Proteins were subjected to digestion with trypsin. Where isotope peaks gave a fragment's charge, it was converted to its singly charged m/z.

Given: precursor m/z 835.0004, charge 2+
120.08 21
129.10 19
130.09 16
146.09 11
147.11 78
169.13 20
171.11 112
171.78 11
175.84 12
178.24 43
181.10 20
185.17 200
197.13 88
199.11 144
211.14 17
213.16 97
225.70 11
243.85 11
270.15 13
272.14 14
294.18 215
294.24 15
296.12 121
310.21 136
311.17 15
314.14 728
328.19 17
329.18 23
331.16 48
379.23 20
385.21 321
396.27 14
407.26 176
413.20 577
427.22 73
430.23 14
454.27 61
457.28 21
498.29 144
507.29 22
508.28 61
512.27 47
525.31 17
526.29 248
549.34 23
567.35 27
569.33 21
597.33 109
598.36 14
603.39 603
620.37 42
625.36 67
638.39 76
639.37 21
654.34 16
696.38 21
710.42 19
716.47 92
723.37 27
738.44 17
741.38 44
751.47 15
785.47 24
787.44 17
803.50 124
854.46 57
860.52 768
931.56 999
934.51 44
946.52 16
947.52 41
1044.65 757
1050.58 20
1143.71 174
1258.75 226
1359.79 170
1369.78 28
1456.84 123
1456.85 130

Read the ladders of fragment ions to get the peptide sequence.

Neutral precursor mass: 1667.986 Da, from m/z 835.0004 at charge 2+.

The y-ion series, read from the C-terminus, with a start of 19.018 (water plus a proton):
y1 147.11: +128.09 = K
y2 294.18: +147.07 = F
y3 407.26: +113.08 = L/I
y5 603.39: +196.13 = a mass that would fit P + V
y6 716.47: +113.08 = L/I
y7 803.50: +87.03 = S
y8 860.52: +57.02 = G
y9 931.56: +71.04 = A
y10 1044.65: +113.09 = L/I
y11 1143.71: +99.06 = V
y12 1258.75: +115.04 = D
y13 1359.79: +101.04 = T
y14 1456.84: +97.05 = P
Interval from the last y ion to the full peptide (MH+): 212.15 = a mass that would fit L/I + V

b ions read from the N-terminal end; the starting point is a proton (1.007):
b2 213.16: +212.15 = a mass that would fit L/I + V
b3 310.21: +97.05 = P
b5 526.29: +216.08 = a mass that would fit D + T, or E + S
b6 625.36: +99.07 = V
b7 738.44: +113.08 = L/I

Partial sequence: {212.15}PTDVLAGSL{196.13}LFK. Read L as L or I.

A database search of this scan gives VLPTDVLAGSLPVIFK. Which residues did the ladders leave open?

- VL: calculated 212.152, observed 212.15
- PV: calculated 196.121, observed 196.13
The whole peptide comes to 1667.986 Da, against 1667.986 measured.

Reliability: very high, 99%
Marked peaks: 147.11 y1, 294.18 y2, 407.26 y3, 603.39 y5, 716.47 y6, 803.50 y7, 860.52 y8, 931.56 y9, 1044.65 y10, 1143.71 y11, 1258.75 y12, 1359.79 y13, 1456.84 y14, 785.47 y15++, 213.16 b2, 310.21 b3, 526.29 b5, 625.36 b6, 738.44 b7, 129.10 y1-H2O, 130.09 y1-NH3, 457.28 y9-H2O++, 508.28 b5-H2O, 185.17 a2, 498.29 a5, 169.13 internal-PV-CO, 171.11 internal-PT-CO, 181.10 internal-PT-H2O, 197.13 internal-PV, 199.11 internal-PT, 211.14 internal-LP, 296.12 internal-PTD-H2O, 314.14 internal-PTD, 328.19 internal-DVL, 329.18 internal-LAGS, 413.20 internal-PTDV, 427.22 internal-LPTD, 597.33 internal-PTDVLA, 120.08 Imm-F